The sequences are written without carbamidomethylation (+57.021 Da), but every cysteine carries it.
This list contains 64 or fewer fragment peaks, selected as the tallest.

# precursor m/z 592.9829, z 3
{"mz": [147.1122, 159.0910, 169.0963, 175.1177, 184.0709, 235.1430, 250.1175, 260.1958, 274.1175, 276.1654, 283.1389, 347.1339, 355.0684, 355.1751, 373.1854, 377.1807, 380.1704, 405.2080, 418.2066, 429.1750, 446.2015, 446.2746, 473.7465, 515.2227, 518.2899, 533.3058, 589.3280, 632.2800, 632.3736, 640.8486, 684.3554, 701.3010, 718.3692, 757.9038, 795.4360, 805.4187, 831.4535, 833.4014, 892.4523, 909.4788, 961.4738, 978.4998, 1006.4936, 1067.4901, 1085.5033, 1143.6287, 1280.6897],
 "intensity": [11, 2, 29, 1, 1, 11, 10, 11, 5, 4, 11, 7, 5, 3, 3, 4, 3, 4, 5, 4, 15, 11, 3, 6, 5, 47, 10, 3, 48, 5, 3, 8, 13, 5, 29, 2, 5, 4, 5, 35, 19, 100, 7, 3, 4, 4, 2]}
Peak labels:
mz,ion
175.1177,y1
276.1654,y2
405.2080,y3
518.2899,y4
589.3280,y5
718.3692,y6
831.4535,y7
1143.6287,y11
1280.6897,y12
640.8486,y12++
757.9038,y14++
833.4014,b8
473.7465,b9++
235.1430,a2
Assignment: VYPHHGAALIEAIETR
Match probability: 90%
Mods: none | Mass error: -2.8 ppm | Bonds covered: 11 of 15 | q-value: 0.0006 | Source protein: RNA polymerase-binding transcription factor CarD (carD, A0R561) | Organism: Mycolicibacterium smegmatis | Observed mass: 1775.927 Da | Residues the ladder does not order: V1-Y2, P3-H4, G6-A8

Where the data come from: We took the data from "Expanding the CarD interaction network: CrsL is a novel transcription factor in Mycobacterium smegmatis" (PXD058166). The sample was obtained from Mycolicibacterium smegmatis. The sample: material: cells; genotype: CarD-FLAG; treatment: anhydrotetracycline induction; dose: 1 ng/mL anhydrotetracycline; time: stationary phase (24 h); medium: Middlebrook 7H9 with 0.2% glycerol and 0.05% Tween 80; extract: anti-FLAG immunoprecipitation eluate. Enzyme: trypsin. Recorded with HCD fragmentation (instrument: Orbitrap Fusion Lumos).